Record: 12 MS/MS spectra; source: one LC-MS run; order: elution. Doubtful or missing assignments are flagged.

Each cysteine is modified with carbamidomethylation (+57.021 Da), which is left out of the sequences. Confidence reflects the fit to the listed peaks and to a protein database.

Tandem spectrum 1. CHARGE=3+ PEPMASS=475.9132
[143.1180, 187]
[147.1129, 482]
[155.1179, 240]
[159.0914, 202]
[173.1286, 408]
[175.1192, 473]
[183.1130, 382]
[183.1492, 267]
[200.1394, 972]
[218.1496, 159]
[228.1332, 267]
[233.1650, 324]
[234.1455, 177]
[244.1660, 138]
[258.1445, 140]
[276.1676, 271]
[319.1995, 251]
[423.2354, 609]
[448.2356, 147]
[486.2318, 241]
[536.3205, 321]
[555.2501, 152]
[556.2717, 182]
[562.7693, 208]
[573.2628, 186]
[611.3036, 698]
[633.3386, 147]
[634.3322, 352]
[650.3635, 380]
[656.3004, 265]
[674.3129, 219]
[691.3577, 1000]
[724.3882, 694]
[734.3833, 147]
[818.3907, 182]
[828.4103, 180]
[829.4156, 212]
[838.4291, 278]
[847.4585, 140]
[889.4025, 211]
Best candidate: AREESTTNLFTR at M+1 [very high]
Formula: C59H97N19O22
Calculated mass: 1423.7056 Da
Bonds covered: 8 of 11
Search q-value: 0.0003
Neutral mass: 1424.718 Da (M+1 peak)
Marked peaks:
[143.1180, 187] [unassigned]
[147.1129, 482] [unassigned]
[155.1179, 240] [unassigned]
[159.0914, 202] [unassigned]
[173.1286, 408] [unassigned]
[175.1192, 473] [y1]
[183.1130, 382] [unassigned]
[183.1492, 267] [unassigned]
[200.1394, 972] [unassigned]
[218.1496, 159] [unassigned]
[228.1332, 267] [unassigned]
[233.1650, 324] [unassigned]
[234.1455, 177] [unassigned]
[244.1660, 138] [unassigned]
[258.1445, 140] [unassigned]
[276.1676, 271] [y2]
[319.1995, 251] [unassigned]
[423.2354, 609] [y3]
[448.2356, 147] [unassigned]
[486.2318, 241] [b4]
[536.3205, 321] [y4]
[555.2501, 152] [b5-H2O]
[556.2717, 182] [unassigned]
[562.7693, 208] [unassigned]
[573.2628, 186] [b5]
[611.3036, 698] [unassigned]
[633.3386, 147] [y5-NH3]
[634.3322, 352] [unassigned]
[650.3635, 380] [y5]
[656.3004, 265] [b6-H2O]
[674.3129, 219] [b6]
[691.3577, 1000] [unassigned]
[724.3882, 694] [unassigned]
[734.3833, 147] [y6-NH3]
[818.3907, 182] [unassigned]
[828.4103, 180] [unassigned]
[829.4156, 212] [unassigned]
[838.4291, 278] [unassigned]
[847.4585, 140] [unassigned]
[889.4025, 211] [b8]

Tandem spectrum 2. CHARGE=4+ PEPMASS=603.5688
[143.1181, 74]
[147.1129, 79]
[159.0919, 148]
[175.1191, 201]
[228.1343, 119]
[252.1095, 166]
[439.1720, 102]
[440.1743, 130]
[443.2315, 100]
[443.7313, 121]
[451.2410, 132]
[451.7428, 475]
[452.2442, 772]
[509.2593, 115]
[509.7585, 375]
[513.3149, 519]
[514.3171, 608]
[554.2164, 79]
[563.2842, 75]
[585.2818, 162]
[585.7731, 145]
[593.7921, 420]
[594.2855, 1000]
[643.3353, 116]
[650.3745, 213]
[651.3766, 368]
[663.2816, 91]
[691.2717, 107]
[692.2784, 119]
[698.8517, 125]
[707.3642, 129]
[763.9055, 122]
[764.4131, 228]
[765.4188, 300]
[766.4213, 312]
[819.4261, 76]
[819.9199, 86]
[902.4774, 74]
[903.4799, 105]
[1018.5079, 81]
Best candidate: INVETAQQLQNQQDNRGNIVK at M+1 [moderate]
Neutral mass: 2410.246 Da (M+1 peak)
Marked peaks:
[143.1181, 74] [unassigned]
[147.1129, 79] [y1]
[159.0919, 148] [unassigned]
[175.1191, 201] [unassigned]
[228.1343, 119] [b2]
[252.1095, 166] [unassigned]
[439.1720, 102] [unassigned]
[440.1743, 130] [unassigned]
[443.2315, 100] [unassigned]
[443.7313, 121] [unassigned]
[451.2410, 132] [unassigned]
[451.7428, 475] [unassigned]
[452.2442, 772] [unassigned]
[509.2593, 115] [unassigned]
[509.7585, 375] [unassigned]
[513.3149, 519] [unassigned]
[514.3171, 608] [unassigned]
[554.2164, 79] [unassigned]
[563.2842, 75] [unassigned]
[585.2818, 162] [unassigned]
[585.7731, 145] [unassigned]
[593.7921, 420] [unassigned]
[594.2855, 1000] [unassigned]
[643.3353, 116] [y11²⁺]
[650.3745, 213] [unassigned]
[651.3766, 368] [unassigned]
[663.2816, 91] [unassigned]
[691.2717, 107] [unassigned]
[692.2784, 119] [unassigned]
[698.8517, 125] [y12-NH3²⁺]
[707.3642, 129] [y12²⁺]
[763.9055, 122] [y13²⁺]
[764.4131, 228] [y13²⁺+i]
[765.4188, 300] [unassigned]
[766.4213, 312] [unassigned]
[819.4261, 76] [y14-NH3²⁺]
[819.9199, 86] [unassigned]
[902.4774, 74] [unassigned]
[903.4799, 105] [unassigned]
[1018.5079, 81] [unassigned]

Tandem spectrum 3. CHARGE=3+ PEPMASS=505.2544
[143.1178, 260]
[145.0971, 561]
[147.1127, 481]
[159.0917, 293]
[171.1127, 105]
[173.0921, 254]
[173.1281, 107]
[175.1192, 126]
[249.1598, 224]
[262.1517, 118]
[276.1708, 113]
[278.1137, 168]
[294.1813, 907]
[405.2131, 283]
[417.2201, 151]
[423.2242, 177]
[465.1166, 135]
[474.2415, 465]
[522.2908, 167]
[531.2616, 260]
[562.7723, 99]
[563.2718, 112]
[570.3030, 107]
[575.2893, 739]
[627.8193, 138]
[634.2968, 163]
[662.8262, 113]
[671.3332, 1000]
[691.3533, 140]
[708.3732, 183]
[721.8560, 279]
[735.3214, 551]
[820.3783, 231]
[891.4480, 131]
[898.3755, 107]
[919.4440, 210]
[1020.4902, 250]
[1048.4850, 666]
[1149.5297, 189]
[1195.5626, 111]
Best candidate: ATSN(+0.98)RFQWVEFK [very high]
Formula: C70H100N18O20
Calculated mass: 1512.7361 Da
Precursor error: +3.5 ppm
Bonds covered: 9 of 11
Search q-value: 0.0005
Neutral mass: 1512.741 Da
Marked peaks:
[143.1178, 260] [unassigned]
[145.0971, 561] [a2]
[147.1127, 481] [y1]
[159.0917, 293] [W immonium]
[171.1127, 105] [unassigned]
[173.0921, 254] [b2]
[173.1281, 107] [unassigned]
[175.1192, 126] [unassigned]
[249.1598, 224] [unassigned]
[262.1517, 118] [unassigned]
[276.1708, 113] [y2-H2O]
[278.1137, 168] [unassigned]
[294.1813, 907] [y2]
[405.2131, 283] [y3-H2O]
[417.2201, 151] [unassigned]
[423.2242, 177] [y3]
[465.1166, 135] [unassigned]
[474.2415, 465] [unassigned]
[522.2908, 167] [y4]
[531.2616, 260] [unassigned]
[562.7723, 99] [unassigned]
[563.2718, 112] [unassigned]
[570.3030, 107] [y8²⁺]
[575.2893, 739] [unassigned]
[627.8193, 138] [y9²⁺]
[634.2968, 163] [unassigned]
[662.8262, 113] [y10-NH3²⁺]
[671.3332, 1000] [y10²⁺]
[691.3533, 140] [unassigned]
[708.3732, 183] [y5]
[721.8560, 279] [y11²⁺]
[735.3214, 551] [unassigned]
[820.3783, 231] [unassigned]
[891.4480, 131] [unassigned]
[898.3755, 107] [unassigned]
[919.4440, 210] [unassigned]
[1020.4902, 250] [unassigned]
[1048.4850, 666] [unassigned]
[1149.5297, 189] [unassigned]
[1195.5626, 111] [unassigned]

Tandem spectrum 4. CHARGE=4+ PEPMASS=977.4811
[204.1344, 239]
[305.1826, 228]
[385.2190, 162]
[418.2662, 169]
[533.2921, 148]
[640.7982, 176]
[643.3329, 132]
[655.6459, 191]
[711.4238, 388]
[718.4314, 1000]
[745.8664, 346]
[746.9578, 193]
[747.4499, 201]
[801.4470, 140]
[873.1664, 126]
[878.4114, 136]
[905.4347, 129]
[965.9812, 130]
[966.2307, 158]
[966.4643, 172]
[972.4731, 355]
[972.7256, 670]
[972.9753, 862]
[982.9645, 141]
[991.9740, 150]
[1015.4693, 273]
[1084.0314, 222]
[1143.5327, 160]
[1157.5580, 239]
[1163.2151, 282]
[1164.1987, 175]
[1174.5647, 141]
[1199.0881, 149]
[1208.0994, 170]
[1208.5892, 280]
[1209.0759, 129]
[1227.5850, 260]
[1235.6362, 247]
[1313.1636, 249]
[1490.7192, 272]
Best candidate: RLDESHRWGELESGQTTIAFTPLHQHETDDLTGK at M+2 [high]
Formula: C168H258N50O58
Calculated mass: 3903.8776 Da
Bonds covered: 15 of 33
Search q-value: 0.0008
Neutral mass: 3905.895 Da (M+2 peak)
Marked peaks:
[204.1344, 239] [y2]
[305.1826, 228] [y3]
[385.2190, 162] [b3]
[418.2662, 169] [y4]
[533.2921, 148] [y5]
[640.7982, 176] [y11²⁺]
[643.3329, 132] [unassigned]
[655.6459, 191] [unassigned]
[711.4238, 388] [unassigned]
[718.4314, 1000] [unassigned]
[745.8664, 346] [y13²⁺]
[746.9578, 193] [unassigned]
[747.4499, 201] [unassigned]
[801.4470, 140] [unassigned]
[873.1664, 126] [unassigned]
[878.4114, 136] [y8]
[905.4347, 129] [y16²⁺]
[965.9812, 130] [unassigned]
[966.2307, 158] [unassigned]
[966.4643, 172] [unassigned]
[972.4731, 355] [parent-H2O⁴⁺]
[972.7256, 670] [parent-NH3⁴⁺]
[972.9753, 862] [parent-NH3⁴⁺+i]
[982.9645, 141] [b17-H2O²⁺]
[991.9740, 150] [b17²⁺]
[1015.4693, 273] [y9]
[1084.0314, 222] [b19²⁺]
[1143.5327, 160] [y10]
[1157.5580, 239] [b20²⁺]
[1163.2151, 282] [b30³⁺]
[1164.1987, 175] [unassigned]
[1174.5647, 141] [unassigned]
[1199.0881, 149] [y22²⁺]
[1208.0994, 170] [b21²⁺]
[1208.5892, 280] [unassigned]
[1209.0759, 129] [unassigned]
[1227.5850, 260] [unassigned]
[1235.6362, 247] [unassigned]
[1313.1636, 249] [b23²⁺]
[1490.7192, 272] [y13]

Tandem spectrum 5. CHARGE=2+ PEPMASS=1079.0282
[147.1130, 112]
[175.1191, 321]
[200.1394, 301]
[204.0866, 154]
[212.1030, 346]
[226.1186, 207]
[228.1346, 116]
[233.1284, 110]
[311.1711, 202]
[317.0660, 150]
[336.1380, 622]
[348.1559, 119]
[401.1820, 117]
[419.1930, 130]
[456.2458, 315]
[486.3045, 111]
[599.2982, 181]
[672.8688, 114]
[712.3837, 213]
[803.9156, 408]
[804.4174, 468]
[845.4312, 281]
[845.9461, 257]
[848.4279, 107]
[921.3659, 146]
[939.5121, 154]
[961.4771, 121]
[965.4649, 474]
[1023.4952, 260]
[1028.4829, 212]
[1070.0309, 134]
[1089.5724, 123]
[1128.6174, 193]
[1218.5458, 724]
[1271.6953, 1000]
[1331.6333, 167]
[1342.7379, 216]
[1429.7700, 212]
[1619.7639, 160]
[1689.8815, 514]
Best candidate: MGFMPYSAPAEEGAISTLKR at M+1 [high]
Formula: C95H150N24O29S2
Calculated mass: 2155.0442 Da
Bonds covered: 6 of 19
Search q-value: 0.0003
Protein: Probable elongation factor 1-gamma 1 (At1g09640, O04487)
Neutral mass: 2156.042 Da (M+1 peak)
Marked peaks:
[147.1130, 112] [unassigned]
[175.1191, 321] [y1]
[200.1394, 301] [unassigned]
[204.0866, 154] [unassigned]
[212.1030, 346] [unassigned]
[226.1186, 207] [unassigned]
[228.1346, 116] [unassigned]
[233.1284, 110] [unassigned]
[311.1711, 202] [unassigned]
[317.0660, 150] [unassigned]
[336.1380, 622] [b3]
[348.1559, 119] [internal-PYS]
[401.1820, 117] [unassigned]
[419.1930, 130] [internal-PYSA]
[456.2458, 315] [unassigned]
[486.3045, 111] [unassigned]
[599.2982, 181] [unassigned]
[672.8688, 114] [unassigned]
[712.3837, 213] [unassigned]
[803.9156, 408] [unassigned]
[804.4174, 468] [unassigned]
[845.4312, 281] [unassigned]
[845.9461, 257] [unassigned]
[848.4279, 107] [unassigned]
[921.3659, 146] [unassigned]
[939.5121, 154] [unassigned]
[961.4771, 121] [unassigned]
[965.4649, 474] [unassigned]
[1023.4952, 260] [unassigned]
[1028.4829, 212] [unassigned]
[1070.0309, 134] [unassigned]
[1089.5724, 123] [unassigned]
[1128.6174, 193] [unassigned]
[1218.5458, 724] [unassigned]
[1271.6953, 1000] [y12]
[1331.6333, 167] [unassigned]
[1342.7379, 216] [y13]
[1429.7700, 212] [y14]
[1619.7639, 160] [unassigned]
[1689.8815, 514] [y16]

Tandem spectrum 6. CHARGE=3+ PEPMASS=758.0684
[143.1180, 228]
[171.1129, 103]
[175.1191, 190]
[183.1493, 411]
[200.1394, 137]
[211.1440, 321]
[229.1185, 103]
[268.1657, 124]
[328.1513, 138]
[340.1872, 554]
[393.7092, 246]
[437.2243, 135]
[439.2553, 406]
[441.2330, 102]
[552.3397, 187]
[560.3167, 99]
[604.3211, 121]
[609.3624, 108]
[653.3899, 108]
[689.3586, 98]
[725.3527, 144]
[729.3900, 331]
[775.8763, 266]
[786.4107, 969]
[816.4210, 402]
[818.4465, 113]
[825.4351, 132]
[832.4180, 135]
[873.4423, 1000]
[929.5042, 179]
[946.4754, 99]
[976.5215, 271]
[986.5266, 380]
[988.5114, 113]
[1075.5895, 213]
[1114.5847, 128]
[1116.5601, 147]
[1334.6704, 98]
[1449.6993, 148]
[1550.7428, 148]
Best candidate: no confident match
Neutral mass: 2271.183 Da

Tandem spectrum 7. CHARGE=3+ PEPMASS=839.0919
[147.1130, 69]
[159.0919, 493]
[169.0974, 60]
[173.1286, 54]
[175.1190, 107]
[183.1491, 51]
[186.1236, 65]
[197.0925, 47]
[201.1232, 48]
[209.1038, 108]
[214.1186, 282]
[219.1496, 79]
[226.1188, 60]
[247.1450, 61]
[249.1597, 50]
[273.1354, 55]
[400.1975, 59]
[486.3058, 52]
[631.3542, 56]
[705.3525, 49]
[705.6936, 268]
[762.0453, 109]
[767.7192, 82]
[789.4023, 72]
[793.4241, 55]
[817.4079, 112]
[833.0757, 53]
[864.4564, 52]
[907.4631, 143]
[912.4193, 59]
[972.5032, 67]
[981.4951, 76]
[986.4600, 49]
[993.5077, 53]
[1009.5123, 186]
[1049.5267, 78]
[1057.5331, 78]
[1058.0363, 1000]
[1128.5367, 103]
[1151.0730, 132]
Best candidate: VNWPGFHVLRGEEEASPFTVSR at M+1 [high]
Formula: C114H168N32O33
Calculated mass: 2513.2452 Da
Bonds covered: 9 of 21
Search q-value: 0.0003
Neutral mass: 2514.254 Da (M+1 peak)
Marked peaks:
[147.1130, 69] [unassigned]
[159.0919, 493] [W immonium]
[169.0974, 60] [unassigned]
[173.1286, 54] [internal-TV-CO]
[175.1190, 107] [y1]
[183.1491, 51] [unassigned]
[186.1236, 65] [a2]
[197.0925, 47] [b2-NH3]
[201.1232, 48] [internal-TV]
[209.1038, 108] [unassigned]
[214.1186, 282] [b2]
[219.1496, 79] [unassigned]
[226.1188, 60] [unassigned]
[247.1450, 61] [unassigned]
[249.1597, 50] [unassigned]
[273.1354, 55] [unassigned]
[400.1975, 59] [b3]
[486.3058, 52] [unassigned]
[631.3542, 56] [unassigned]
[705.3525, 49] [unassigned]
[705.6936, 268] [y19³⁺]
[762.0453, 109] [unassigned]
[767.7192, 82] [y20³⁺]
[789.4023, 72] [y14²⁺]
[793.4241, 55] [y7]
[817.4079, 112] [unassigned]
[833.0757, 53] [parent-NH3³⁺]
[864.4564, 52] [y8]
[907.4631, 143] [y16²⁺]
[912.4193, 59] [unassigned]
[972.5032, 67] [unassigned]
[981.4951, 76] [unassigned]
[986.4600, 49] [unassigned]
[993.5077, 53] [y9]
[1009.5123, 186] [y18²⁺]
[1049.5267, 78] [y19-NH3²⁺]
[1057.5331, 78] [unassigned]
[1058.0363, 1000] [y19²⁺]
[1128.5367, 103] [unassigned]
[1151.0730, 132] [y20²⁺]

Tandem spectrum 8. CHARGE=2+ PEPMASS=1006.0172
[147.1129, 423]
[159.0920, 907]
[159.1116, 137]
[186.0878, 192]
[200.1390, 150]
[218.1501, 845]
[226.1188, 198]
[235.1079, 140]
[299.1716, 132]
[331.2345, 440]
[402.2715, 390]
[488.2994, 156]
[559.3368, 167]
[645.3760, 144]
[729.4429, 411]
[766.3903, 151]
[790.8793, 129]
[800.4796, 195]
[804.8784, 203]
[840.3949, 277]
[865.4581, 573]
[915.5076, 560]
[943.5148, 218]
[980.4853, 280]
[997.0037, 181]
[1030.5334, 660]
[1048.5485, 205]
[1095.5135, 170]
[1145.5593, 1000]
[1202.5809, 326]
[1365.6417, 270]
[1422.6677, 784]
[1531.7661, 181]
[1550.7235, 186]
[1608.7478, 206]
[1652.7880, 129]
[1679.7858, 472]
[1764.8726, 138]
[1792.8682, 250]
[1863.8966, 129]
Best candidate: RAFIAGIADDN(+0.98)GYGWAIAK at M+1 [high]
Formula: C92H136N24O27
Calculated mass: 2009.0007 Da
Bonds covered: 14 of 18
Neutral mass: 2010.020 Da (M+1 peak)
Marked peaks:
[147.1129, 423] [y1]
[159.0920, 907] [W immonium]
[159.1116, 137] [unassigned]
[186.0878, 192] [unassigned]
[200.1390, 150] [y2-H2O]
[218.1501, 845] [y2]
[226.1188, 198] [unassigned]
[235.1079, 140] [unassigned]
[299.1716, 132] [unassigned]
[331.2345, 440] [y3]
[402.2715, 390] [y4]
[488.2994, 156] [b4]
[559.3368, 167] [b5]
[645.3760, 144] [y6]
[729.4429, 411] [b7]
[766.3903, 151] [unassigned]
[790.8793, 129] [unassigned]
[800.4796, 195] [b8]
[804.8784, 203] [b15²⁺]
[840.3949, 277] [b16²⁺]
[865.4581, 573] [y8]
[915.5076, 560] [b9]
[943.5148, 218] [unassigned]
[980.4853, 280] [y9]
[997.0037, 181] [parent-NH3²⁺]
[1030.5334, 660] [b10]
[1048.5485, 205] [unassigned]
[1095.5135, 170] [y10]
[1145.5593, 1000] [b11]
[1202.5809, 326] [b12]
[1365.6417, 270] [b13]
[1422.6677, 784] [b14]
[1531.7661, 181] [unassigned]
[1550.7235, 186] [unassigned]
[1608.7478, 206] [b15]
[1652.7880, 129] [unassigned]
[1679.7858, 472] [b16]
[1764.8726, 138] [y17-H2O]
[1792.8682, 250] [b17]
[1863.8966, 129] [b18]

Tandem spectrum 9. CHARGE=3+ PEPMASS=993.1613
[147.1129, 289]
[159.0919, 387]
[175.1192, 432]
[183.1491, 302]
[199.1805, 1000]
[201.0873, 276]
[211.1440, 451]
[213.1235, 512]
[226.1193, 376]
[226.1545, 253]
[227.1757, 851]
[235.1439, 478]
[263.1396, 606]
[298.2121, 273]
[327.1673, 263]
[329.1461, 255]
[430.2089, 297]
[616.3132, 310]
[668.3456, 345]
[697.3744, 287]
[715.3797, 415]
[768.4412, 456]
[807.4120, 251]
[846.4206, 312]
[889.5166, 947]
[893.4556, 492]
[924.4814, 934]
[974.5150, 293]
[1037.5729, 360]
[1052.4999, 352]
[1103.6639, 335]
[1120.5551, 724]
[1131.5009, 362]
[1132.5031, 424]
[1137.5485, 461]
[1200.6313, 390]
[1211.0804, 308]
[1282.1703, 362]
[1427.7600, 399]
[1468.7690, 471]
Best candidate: ILAEQFGIEEYGFEEGKN(+0.98)LGLVEMMK at M+2 [moderate]
Neutral mass: 2976.462 Da (M+2 peak)
Marked peaks:
[147.1129, 289] [y1]
[159.0919, 387] [unassigned]
[175.1192, 432] [unassigned]
[183.1491, 302] [unassigned]
[199.1805, 1000] [a2]
[201.0873, 276] [unassigned]
[211.1440, 451] [unassigned]
[213.1235, 512] [unassigned]
[226.1193, 376] [unassigned]
[226.1545, 253] [unassigned]
[227.1757, 851] [b2]
[235.1439, 478] [unassigned]
[263.1396, 606] [unassigned]
[298.2121, 273] [b3]
[327.1673, 263] [unassigned]
[329.1461, 255] [internal-AEQ]
[430.2089, 297] [unassigned]
[616.3132, 310] [unassigned]
[668.3456, 345] [unassigned]
[697.3744, 287] [unassigned]
[715.3797, 415] [unassigned]
[768.4412, 456] [unassigned]
[807.4120, 251] [y7]
[846.4206, 312] [unassigned]
[889.5166, 947] [unassigned]
[893.4556, 492] [unassigned]
[924.4814, 934] [unassigned]
[974.5150, 293] [unassigned]
[1037.5729, 360] [unassigned]
[1052.4999, 352] [y18²⁺]
[1103.6639, 335] [unassigned]
[1120.5551, 724] [unassigned]
[1131.5009, 362] [unassigned]
[1132.5031, 424] [unassigned]
[1137.5485, 461] [y20²⁺]
[1200.6313, 390] [unassigned]
[1211.0804, 308] [y21²⁺]
[1282.1703, 362] [unassigned]
[1427.7600, 399] [unassigned]
[1468.7690, 471] [unassigned]

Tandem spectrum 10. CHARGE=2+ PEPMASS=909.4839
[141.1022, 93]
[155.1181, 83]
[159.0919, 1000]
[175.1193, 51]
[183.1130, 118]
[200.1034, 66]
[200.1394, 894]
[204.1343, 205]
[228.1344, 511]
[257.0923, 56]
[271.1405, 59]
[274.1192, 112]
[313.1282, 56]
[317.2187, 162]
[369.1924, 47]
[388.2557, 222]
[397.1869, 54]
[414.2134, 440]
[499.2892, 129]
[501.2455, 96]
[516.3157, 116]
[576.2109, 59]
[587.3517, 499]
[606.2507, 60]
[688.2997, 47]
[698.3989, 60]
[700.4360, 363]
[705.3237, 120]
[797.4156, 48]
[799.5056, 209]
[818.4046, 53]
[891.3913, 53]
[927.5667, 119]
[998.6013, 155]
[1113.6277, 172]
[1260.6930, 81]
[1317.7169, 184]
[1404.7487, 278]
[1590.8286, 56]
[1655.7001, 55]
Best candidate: none found
Neutral mass: 1816.953 Da

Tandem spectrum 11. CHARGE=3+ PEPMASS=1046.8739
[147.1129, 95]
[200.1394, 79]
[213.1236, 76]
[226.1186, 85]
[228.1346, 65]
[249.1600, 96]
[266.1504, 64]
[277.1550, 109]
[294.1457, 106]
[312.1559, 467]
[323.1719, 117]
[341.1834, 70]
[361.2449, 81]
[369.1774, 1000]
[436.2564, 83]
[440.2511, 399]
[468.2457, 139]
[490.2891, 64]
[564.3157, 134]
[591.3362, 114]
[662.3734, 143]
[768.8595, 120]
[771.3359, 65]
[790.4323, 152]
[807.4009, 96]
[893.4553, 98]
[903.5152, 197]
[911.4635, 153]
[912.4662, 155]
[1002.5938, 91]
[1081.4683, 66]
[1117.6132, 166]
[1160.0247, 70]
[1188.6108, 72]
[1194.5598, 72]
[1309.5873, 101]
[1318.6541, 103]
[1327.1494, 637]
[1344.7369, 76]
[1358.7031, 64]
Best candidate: QSLGVPPQLQNECNLDNLDVLQATETIK at M+1 [high]
Formula: C133H221N37O48S
Calculated mass: 3136.5710 Da
Bonds covered: 10 of 27
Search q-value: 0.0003
Neutral mass: 3137.600 Da (M+1 peak)
Marked peaks:
[147.1129, 95] [y1]
[200.1394, 79] [internal-NL-CO]
[213.1236, 76] [unassigned]
[226.1186, 85] [internal-PQ]
[228.1346, 65] [internal-NL]
[249.1600, 96] [unassigned]
[266.1504, 64] [unassigned]
[277.1550, 109] [unassigned]
[294.1457, 106] [unassigned]
[312.1559, 467] [b3-NH3]
[323.1719, 117] [internal-PPQ]
[341.1834, 70] [unassigned]
[361.2449, 81] [y3]
[369.1774, 1000] [b4-NH3]
[436.2564, 83] [internal-PPQL]
[440.2511, 399] [unassigned]
[468.2457, 139] [b5-NH3]
[490.2891, 64] [y4]
[564.3157, 134] [b6-H2O]
[591.3362, 114] [y5]
[662.3734, 143] [y6]
[768.8595, 120] [unassigned]
[771.3359, 65] [unassigned]
[790.4323, 152] [y7]
[807.4009, 96] [unassigned]
[893.4553, 98] [unassigned]
[903.5152, 197] [y8]
[911.4635, 153] [unassigned]
[912.4662, 155] [unassigned]
[1002.5938, 91] [y9]
[1081.4683, 66] [unassigned]
[1117.6132, 166] [y10]
[1160.0247, 70] [unassigned]
[1188.6108, 72] [unassigned]
[1194.5598, 72] [unassigned]
[1309.5873, 101] [unassigned]
[1318.6541, 103] [y23-NH3²⁺]
[1327.1494, 637] [unassigned]
[1344.7369, 76] [y12]
[1358.7031, 64] [unassigned]

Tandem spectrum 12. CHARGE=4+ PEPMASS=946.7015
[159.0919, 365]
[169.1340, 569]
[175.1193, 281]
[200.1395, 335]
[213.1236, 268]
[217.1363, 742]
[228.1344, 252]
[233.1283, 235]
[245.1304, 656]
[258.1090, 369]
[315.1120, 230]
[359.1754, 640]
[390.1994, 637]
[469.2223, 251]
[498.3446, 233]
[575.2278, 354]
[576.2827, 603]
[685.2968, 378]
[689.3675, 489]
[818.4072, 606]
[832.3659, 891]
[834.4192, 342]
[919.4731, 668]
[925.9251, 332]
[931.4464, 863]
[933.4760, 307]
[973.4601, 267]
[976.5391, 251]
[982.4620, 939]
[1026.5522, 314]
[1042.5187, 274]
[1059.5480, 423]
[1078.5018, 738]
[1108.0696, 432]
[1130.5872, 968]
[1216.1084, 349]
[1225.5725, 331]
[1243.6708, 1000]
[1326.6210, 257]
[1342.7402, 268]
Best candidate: LMNLGCATGHPSFVMSCSFTNQVIAQLELWNEK at M+1 [low]; else LMNLGCATGHPSFVMSCSFTN(+0.98)QVIAQLELWNEK [very low]; else LMNLGCATGHPSFVMSCSFTNQ(+0.98)VIAQLELWNEK [very low]
A deamidated peptide is hard to tell from a heavier isotope of the unmodified one.
Neutral mass: 3782.777 Da (M+1 peak)
Marked peaks, assuming the first:
[159.0919, 365] [W immonium]
[169.1340, 569] [unassigned]
[175.1193, 281] [unassigned]
[200.1395, 335] [internal-NL-CO]
[213.1236, 268] [unassigned]
[217.1363, 742] [a2]
[228.1344, 252] [internal-NL]
[233.1283, 235] [unassigned]
[245.1304, 656] [b2]
[258.1090, 369] [unassigned]
[315.1120, 230] [unassigned]
[359.1754, 640] [b3]
[390.1994, 637] [y3]
[469.2223, 251] [internal-HPSF]
[498.3446, 233] [unassigned]
[575.2278, 354] [unassigned]
[576.2827, 603] [y4]
[685.2968, 378] [unassigned]
[689.3675, 489] [y5]
[818.4072, 606] [y6]
[832.3659, 891] [unassigned]
[834.4192, 342] [unassigned]
[919.4731, 668] [unassigned]
[925.9251, 332] [unassigned]
[931.4464, 863] [unassigned]
[933.4760, 307] [unassigned]
[973.4601, 267] [unassigned]
[976.5391, 251] [unassigned]
[982.4620, 939] [unassigned]
[1026.5522, 314] [unassigned]
[1042.5187, 274] [y8-NH3]
[1059.5480, 423] [y8]
[1078.5018, 738] [unassigned]
[1108.0696, 432] [unassigned]
[1130.5872, 968] [y9]
[1216.1084, 349] [unassigned]
[1225.5725, 331] [unassigned]
[1243.6708, 1000] [y10]
[1326.6210, 257] [unassigned]
[1342.7402, 268] [y11]

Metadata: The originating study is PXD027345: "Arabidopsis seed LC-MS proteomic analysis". Taxon: Arabidopsis thaliana. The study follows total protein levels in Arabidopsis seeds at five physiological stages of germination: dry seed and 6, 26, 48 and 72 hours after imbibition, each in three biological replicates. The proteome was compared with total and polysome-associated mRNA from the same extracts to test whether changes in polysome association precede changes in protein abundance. Proteins were subjected to digestion with trypsin. These are HCD spectra acquired on Q Exactive HF.